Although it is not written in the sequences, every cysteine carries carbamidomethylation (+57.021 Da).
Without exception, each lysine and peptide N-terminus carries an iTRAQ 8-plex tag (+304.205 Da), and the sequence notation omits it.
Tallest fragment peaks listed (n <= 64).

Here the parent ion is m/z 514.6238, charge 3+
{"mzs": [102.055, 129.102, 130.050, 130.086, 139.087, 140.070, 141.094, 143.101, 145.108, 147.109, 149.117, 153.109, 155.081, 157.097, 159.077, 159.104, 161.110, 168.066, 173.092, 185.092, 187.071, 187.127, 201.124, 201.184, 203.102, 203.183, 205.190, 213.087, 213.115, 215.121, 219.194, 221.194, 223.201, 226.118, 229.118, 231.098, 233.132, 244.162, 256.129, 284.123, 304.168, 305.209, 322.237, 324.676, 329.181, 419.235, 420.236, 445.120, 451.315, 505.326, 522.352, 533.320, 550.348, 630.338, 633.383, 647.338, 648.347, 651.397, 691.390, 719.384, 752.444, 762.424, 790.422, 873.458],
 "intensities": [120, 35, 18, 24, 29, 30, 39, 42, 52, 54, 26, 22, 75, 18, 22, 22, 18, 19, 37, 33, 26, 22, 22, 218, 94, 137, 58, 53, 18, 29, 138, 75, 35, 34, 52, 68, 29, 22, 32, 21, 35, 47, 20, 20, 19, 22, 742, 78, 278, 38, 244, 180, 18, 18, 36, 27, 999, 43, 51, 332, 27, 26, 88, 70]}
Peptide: DIDAATEAK (0.99)
Elemental formula: C52[13C]14H112N16[15N]2O23
Calculated mass: 1540.8558 Da
Matched intensity: 70%
From protein: Oxysterol-binding protein (Osbpl9, A0A8I6ANM6)
Location: 703-711
Neutral mass: 1540.850 Da
Order not fixed by the main ion series: none
Peaks accounted for:
immonium E 102.055
internal-AT-18 155.081
internal-DA-28 159.077
internal-AT 173.092
internal-DA 187.071
internal-ID-28 201.124
internal-TE-28 203.102
internal-TE-18 213.087
internal-ID 229.118
internal-TE 231.098
intact tag 305.209
b1 420.236
y1 451.315
a2 505.326
y2 522.352
b2 533.320
b3-18 630.338
y3-18 633.383
b3 648.347
y3 651.397
a4 691.390
b4 719.384
y4 752.444
a5 762.424
b5 790.422
b6-18 873.458

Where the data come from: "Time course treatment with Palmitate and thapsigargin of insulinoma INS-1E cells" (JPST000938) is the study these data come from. Derived from Rattus rattus. Recorded for this sample: material: INS-1E insulinoma cells; strain: INS-1E. Digestion of the proteins employed trypsin. Mass spectrometer: LTQ Orbitrap Velos. Fragmentation method: HCD.